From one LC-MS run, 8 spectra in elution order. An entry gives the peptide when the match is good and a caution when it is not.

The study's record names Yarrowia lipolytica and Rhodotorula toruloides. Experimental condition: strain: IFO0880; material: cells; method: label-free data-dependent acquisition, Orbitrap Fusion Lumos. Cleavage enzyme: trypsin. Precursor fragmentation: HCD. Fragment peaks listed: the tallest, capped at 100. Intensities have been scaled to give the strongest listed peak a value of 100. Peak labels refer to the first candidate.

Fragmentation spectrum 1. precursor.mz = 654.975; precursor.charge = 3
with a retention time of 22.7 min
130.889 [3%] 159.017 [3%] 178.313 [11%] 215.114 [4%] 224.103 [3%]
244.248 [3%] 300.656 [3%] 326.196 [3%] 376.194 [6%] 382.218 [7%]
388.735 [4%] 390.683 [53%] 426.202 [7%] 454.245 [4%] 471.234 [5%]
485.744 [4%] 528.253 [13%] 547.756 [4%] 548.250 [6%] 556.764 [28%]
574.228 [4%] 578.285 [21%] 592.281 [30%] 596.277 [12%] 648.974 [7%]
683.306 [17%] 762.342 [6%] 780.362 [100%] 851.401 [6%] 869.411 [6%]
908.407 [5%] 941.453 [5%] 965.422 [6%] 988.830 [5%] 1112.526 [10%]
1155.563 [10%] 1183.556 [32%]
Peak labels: 215.114 is y2-NH3 | 376.194 is y4 | 382.218 is b3 | 390.683 is y8++ | 426.202 is y9++ | 471.234 is b10++ | 528.253 is b12++ | 547.756 is b13-H2O++ | 548.250 is b13-NH3++ | 556.764 is b13++ | 592.281 is b14++ | 596.277 is y6 | 648.974 is precursor-H2O+++ | 683.306 is y7 | 762.342 is y8-H2O | 780.362 is y8 | 851.401 is y9 | 869.411 is y20++ | 908.407 is y10 | 941.453 is b10 | 1112.526 is b13 | 1155.563 is a14 | 1183.556 is b14
Likeliest peptide: PQRPAYGGGGGGGAPSGYGSGR [probable]
Mods: none
Chemical formula: C82H123N29O28
Calculated monoisotopic mass: 1961.9092 Da
Intensity explained: 83%
Protein: mRNA 3'-end-processing protein RNA14 (FGENESH: predicted gene_1.89, A0A0K3C5W3)
Residues: 968-989
Neutral mass: 1961.903 Da
Residues whose order the peaks leave open: P1-Q2, P4-G10, G17-Y18, G19-R22

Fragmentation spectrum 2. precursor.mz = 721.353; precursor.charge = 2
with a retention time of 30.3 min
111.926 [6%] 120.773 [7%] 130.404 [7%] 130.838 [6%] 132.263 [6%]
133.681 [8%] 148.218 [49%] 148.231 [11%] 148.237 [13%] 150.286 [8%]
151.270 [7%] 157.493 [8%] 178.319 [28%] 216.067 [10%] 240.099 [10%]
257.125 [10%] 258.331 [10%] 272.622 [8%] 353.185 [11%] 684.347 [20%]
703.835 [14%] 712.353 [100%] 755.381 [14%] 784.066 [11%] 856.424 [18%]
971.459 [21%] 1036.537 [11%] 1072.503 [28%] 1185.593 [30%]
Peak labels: 240.099 is b2-NH3 | 257.125 is b2 | 353.185 is b3-NH3 | 684.347 is y7 | 712.353 is precursor-H2O++ | 755.381 is y8 | 856.424 is y9 | 971.459 is y10 | 1072.503 is y11 | 1185.593 is y12
Likeliest peptide: QQLTDTAGASGHQK [probable]
Mods: none
Chemical formula: C58H96N20O23
Calculated monoisotopic mass: 1440.6957 Da
Intensity explained: 53%
Neutral mass: 1440.691 Da
Residues whose order the peaks leave open: G8-K14

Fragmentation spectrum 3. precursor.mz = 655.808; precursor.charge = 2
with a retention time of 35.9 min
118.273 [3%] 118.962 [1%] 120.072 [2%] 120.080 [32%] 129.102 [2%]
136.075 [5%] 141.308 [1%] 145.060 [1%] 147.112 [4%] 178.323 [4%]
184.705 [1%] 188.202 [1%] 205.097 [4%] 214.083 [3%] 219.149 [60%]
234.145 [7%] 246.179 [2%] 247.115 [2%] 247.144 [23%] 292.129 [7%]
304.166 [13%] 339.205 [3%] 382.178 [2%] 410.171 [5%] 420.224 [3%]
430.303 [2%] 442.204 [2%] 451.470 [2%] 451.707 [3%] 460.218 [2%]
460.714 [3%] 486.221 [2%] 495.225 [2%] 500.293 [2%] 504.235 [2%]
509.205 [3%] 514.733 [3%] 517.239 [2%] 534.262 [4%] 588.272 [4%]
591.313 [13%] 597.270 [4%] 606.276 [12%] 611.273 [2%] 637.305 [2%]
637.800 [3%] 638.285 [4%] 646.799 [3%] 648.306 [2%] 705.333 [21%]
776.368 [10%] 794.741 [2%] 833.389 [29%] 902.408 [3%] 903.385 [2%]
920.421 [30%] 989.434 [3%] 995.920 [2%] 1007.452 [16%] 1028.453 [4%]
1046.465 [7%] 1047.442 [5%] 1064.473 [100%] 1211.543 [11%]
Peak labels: 120.080 is F immonium | 129.102 is y1-H2O | 145.060 is internal GS | 147.112 is y1 | 205.097 is internal FG | 219.149 is a2 | 234.145 is y2 | 247.144 is b2 | 292.129 is internal FGS | 304.166 is b3 | 420.224 is y3 | 451.707 is y9-H2O++ | 460.218 is b5-H2O | 460.714 is y9++ | 495.225 is y10-H2O++ | 504.235 is y10++ | 517.239 is b6-H2O | 534.262 is y4 | 588.272 is b7-H2O | 597.270 is y12-H2O++ | 606.276 is y12++ | 646.799 is precursor-H2O++ | 648.306 is y5 | 705.333 is y6 | 776.368 is y7 | 833.389 is y8 | 902.408 is y9-H2O | 920.421 is y9 | 989.434 is y10-H2O | 1007.452 is y10 | 1046.465 is y11-H2O | 1047.442 is y11-NH3 | 1064.473 is y11 | 1211.543 is y12
Likeliest peptide: VFGSSGAGNNWSK [secure]
Mods: none
Chemical formula: C57H83N17O19
Calculated monoisotopic mass: 1309.6051 Da
Intensity explained: 84%
Neutral mass: 1309.601 Da
Residues whose order the peaks leave open: none

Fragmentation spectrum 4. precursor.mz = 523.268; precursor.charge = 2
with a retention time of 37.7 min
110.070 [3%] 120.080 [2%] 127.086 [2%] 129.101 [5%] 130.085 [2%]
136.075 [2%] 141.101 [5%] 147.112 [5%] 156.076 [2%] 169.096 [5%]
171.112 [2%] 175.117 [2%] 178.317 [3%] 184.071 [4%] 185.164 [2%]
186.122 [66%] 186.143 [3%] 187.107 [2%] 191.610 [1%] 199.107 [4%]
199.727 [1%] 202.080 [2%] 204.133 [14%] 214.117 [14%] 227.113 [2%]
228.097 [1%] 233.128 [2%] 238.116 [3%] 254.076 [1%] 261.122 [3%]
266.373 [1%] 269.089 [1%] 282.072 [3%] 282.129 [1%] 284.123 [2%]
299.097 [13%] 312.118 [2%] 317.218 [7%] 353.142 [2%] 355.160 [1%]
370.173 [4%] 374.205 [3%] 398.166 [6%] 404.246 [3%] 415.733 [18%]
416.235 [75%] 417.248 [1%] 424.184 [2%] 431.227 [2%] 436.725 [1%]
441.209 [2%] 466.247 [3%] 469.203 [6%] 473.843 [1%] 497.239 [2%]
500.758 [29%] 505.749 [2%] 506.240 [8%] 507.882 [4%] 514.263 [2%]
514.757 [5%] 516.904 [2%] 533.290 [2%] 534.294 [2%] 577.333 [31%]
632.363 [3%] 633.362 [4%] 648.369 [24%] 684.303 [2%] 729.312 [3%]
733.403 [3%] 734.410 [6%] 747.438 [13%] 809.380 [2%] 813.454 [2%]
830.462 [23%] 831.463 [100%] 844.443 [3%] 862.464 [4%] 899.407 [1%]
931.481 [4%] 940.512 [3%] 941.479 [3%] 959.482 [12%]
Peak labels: 129.101 is y1-H2O | 130.085 is y1-NH3 | 136.075 is Y immonium | 147.112 is y1 | 156.076 is a2 | 184.071 is b2 | 186.122 is y2-H2O | 187.107 is y2-NH3 | 204.133 is y2 | 282.072 is b3-NH3 | 284.123 is internal S(-h2o)DV | 299.097 is b3 | 317.218 is y3 | 355.160 is internal S(-h2o)DVA | 370.173 is a4 | 374.205 is internal PYI | 398.166 is b4 | 431.227 is internal VAPY | 441.209 is a5 | 466.247 is y9++ | 469.203 is b5 | 514.263 is precursor-H2O++ | 514.757 is precursor-NH3++ | 577.333 is y5 | 648.369 is y6 | 729.312 is b7 | 747.438 is y7 | 862.464 is y8 | 931.481 is y9
Likeliest peptide: NS(-h2o)DVAPYIGK [favoured] or NSD(-h2o)VAPYIGK [outside chance]
Neutral mass: 1044.521 Da

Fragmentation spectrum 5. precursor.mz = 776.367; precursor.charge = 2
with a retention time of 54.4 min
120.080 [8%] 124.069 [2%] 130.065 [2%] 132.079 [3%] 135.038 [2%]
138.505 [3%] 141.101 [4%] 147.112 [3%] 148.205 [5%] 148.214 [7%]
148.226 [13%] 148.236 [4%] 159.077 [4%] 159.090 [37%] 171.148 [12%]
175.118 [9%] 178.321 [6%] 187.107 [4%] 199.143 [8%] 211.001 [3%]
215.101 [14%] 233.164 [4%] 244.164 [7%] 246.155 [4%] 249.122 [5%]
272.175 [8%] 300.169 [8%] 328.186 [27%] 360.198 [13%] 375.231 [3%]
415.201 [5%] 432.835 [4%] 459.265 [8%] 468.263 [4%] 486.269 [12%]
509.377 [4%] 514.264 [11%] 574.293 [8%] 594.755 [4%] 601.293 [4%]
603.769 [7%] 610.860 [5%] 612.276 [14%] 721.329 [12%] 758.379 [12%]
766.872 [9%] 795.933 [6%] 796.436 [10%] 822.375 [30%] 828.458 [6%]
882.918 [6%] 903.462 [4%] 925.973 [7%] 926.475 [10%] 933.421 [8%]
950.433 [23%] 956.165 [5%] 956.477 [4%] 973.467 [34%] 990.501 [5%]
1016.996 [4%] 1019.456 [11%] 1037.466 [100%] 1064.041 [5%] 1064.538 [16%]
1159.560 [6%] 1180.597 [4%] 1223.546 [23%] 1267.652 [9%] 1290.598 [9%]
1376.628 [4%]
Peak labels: 159.090 is W immonium | 175.118 is y1 | 187.107 is a2 | 215.101 is b2 | 246.155 is y2 | 272.175 is internal LW-CO | 300.169 is internal LW | 328.186 is b3 | 360.198 is y3 | 459.265 is y4 | 486.269 is a4 | 514.264 is b4 | 574.293 is y5 | 601.293 is b5 | 603.769 is y10-NH3++ | 612.276 is y10++ | 721.329 is y6 | 758.379 is y7-CH4SO | 822.375 is y7 | 950.433 is y8 | 973.467 is y9-CH4SO | 1019.456 is y9-H2O | 1037.466 is y9 | 1223.546 is y10
Likeliest peptide: VDLWSQTM(ox)DVNAR at M+1 [secure]
Mods: oxidation on M8
Chemical formula: C65H103N19O23S
Calculated monoisotopic mass: 1549.7195 Da
Intensity explained: 62%
Neutral mass: 1550.719 Da (M+1 peak)
Residues whose order the peaks leave open: V1-D2

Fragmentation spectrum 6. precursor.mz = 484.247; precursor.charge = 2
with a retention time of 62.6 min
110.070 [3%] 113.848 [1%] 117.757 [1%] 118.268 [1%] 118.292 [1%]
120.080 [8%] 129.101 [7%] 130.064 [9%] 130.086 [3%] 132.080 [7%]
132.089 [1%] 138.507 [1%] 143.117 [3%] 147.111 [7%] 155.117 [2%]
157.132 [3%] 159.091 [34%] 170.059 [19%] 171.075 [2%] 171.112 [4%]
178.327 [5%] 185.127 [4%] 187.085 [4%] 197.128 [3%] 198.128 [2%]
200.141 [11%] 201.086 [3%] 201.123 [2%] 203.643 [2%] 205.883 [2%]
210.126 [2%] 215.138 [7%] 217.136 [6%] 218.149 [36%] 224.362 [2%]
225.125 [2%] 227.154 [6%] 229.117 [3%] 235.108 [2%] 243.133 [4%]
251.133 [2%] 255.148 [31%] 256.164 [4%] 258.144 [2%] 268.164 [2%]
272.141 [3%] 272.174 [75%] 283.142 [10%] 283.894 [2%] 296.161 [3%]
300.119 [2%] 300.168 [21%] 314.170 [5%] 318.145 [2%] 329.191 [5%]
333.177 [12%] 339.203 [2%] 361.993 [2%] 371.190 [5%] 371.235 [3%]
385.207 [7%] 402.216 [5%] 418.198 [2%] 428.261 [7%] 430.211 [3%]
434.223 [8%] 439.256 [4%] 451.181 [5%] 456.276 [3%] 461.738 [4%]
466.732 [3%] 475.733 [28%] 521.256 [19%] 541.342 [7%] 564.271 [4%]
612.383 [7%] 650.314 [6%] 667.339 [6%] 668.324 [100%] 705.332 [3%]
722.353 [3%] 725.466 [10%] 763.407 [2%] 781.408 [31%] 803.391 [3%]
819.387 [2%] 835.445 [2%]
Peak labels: 120.080 is F immonium | 129.101 is y1-H2O | 130.086 is y1-NH3 | 147.111 is y1 | 159.091 is W immonium | 201.123 is y2-NH3 | 218.149 is y2 | 235.108 is internal FS | 272.174 is a2 | 300.168 is b2 | 333.177 is y3 | 434.223 is y4 | 451.181 is internal FSTN(deam) | 475.733 is precursor-NH3++ | 521.256 is y5 | 650.314 is y6-H2O | 668.324 is y6 | 781.408 is y7
Likeliest peptide: WLFSTN(deam)AK [secure]
Mods: deamidation on N6
Chemical formula: C46H66N10O13
Calculated monoisotopic mass: 966.4811 Da
Intensity explained: 58%
Protein: Cytochrome c oxidase subunit 1 (COX1, Q9B6E7)
Residues: 10-17
Neutral mass: 966.479 Da
Residues whose order the peaks leave open: none

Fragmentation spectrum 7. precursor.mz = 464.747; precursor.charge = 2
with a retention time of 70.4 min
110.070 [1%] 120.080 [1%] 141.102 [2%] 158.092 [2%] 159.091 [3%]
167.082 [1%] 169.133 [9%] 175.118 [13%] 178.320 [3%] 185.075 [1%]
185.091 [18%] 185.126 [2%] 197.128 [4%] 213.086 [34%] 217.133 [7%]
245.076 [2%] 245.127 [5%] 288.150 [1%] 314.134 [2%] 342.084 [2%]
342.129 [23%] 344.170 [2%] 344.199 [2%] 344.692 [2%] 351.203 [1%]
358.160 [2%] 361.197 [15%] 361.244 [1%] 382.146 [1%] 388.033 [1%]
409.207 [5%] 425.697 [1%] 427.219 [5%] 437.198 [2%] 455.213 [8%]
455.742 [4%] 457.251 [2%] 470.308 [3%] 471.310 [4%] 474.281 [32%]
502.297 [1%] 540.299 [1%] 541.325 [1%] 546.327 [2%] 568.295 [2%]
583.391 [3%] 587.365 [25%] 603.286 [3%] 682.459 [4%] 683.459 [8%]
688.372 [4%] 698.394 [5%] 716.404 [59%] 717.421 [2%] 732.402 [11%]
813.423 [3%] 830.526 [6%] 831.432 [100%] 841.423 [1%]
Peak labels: 158.092 is y1-NH3 | 159.091 is W immonium | 175.118 is y1 | 185.091 is a2 | 213.086 is b2 | 245.076 is internal DE | 314.134 is a3 | 342.129 is b3 | 344.170 is y2-NH3 | 358.160 is internal DEI | 361.197 is y2 | 427.219 is a4 | 437.198 is b4-H2O | 455.213 is b4 | 455.742 is precursor-H2O++ | 457.251 is y3-NH3 | 474.281 is y3 | 540.299 is a5 | 568.295 is b5 | 587.365 is y4 | 698.394 is y5-H2O | 716.404 is y5 | 813.423 is y6-H2O | 831.432 is y6
Likeliest peptide: PDEILWR [secure]
Mods: none
Chemical formula: C43H65N11O12
Calculated monoisotopic mass: 927.4814 Da
Intensity explained: 77%
Neutral mass: 927.479 Da
Residues whose order the peaks leave open: none

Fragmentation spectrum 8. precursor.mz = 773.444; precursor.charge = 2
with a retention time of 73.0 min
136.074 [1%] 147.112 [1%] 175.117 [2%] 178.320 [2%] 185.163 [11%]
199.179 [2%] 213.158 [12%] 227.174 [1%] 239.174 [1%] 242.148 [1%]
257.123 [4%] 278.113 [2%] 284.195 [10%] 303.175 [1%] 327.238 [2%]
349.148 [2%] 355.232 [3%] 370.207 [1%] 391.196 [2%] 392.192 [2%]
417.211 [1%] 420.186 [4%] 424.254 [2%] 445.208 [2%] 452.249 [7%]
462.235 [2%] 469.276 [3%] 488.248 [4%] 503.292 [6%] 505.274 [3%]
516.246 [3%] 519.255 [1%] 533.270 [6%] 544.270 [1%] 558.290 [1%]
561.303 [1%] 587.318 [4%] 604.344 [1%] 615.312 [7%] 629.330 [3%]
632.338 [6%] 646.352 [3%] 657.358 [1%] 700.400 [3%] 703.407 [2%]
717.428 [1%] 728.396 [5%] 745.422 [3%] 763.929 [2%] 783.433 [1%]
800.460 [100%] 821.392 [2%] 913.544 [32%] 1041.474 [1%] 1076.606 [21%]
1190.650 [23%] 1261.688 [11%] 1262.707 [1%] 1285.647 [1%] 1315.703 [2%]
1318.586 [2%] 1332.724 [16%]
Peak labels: 136.074 is Y immonium | 175.117 is y1 | 185.163 is a2 | 213.158 is b2 | 242.148 is internal IQ | 257.123 is internal AAN | 278.113 is internal NY | 284.195 is b3 | 303.175 is y2 | 327.238 is a4 | 349.148 is internal ANY | 355.232 is b4 | 391.196 is internal NYL | 420.186 is internal AANY | 452.249 is b5-NH3 | 462.235 is internal ANYL | 469.276 is b5 | 488.248 is internal NYLP | 503.292 is y4 | 587.318 is y10-NH3++ | 604.344 is a6 | 615.312 is b6-NH3 | 632.338 is b6 | 703.407 is y6 | 717.428 is a7 | 728.396 is b7-NH3 | 745.422 is b7 | 763.929 is precursor-H2O++ | 783.433 is y7-NH3 | 800.460 is y7 | 913.544 is y8 | 1076.606 is y9 | 1190.650 is y10 | 1261.688 is y11 | 1315.703 is y12-NH3 | 1332.724 is y12
Likeliest peptide: LVAANYLPSISIQR at M+1 [secure]
Mods: none
Chemical formula: C70H117N19O20
Calculated monoisotopic mass: 1543.8722 Da
Intensity explained: 87%
Neutral mass: 1544.873 Da (M+1 peak)
Residues whose order the peaks leave open: L1-V2, S9-I10, S11-I12